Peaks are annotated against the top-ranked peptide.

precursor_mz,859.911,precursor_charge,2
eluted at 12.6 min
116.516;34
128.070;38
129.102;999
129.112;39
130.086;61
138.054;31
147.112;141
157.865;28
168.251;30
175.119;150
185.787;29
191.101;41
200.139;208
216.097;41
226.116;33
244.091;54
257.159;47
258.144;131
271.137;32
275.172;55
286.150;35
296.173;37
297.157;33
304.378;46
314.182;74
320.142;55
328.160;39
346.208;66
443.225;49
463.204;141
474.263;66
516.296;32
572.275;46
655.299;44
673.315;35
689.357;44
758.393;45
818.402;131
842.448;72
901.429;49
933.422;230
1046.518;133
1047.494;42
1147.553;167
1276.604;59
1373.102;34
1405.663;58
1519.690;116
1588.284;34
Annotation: none
Assignment: no reliable match

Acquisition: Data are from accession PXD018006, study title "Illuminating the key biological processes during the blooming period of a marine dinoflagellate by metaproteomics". Species sampled: Prorocentrum donghaiense. Sample conditions: material: cells (field phytoplankton); setting: coastal sea, dinoflagellate bloom area; extract: tryptic peptides, high-pH reversed-phase fraction. The digestion used trypsin. Acquisition: HCD on Q Exactive HF.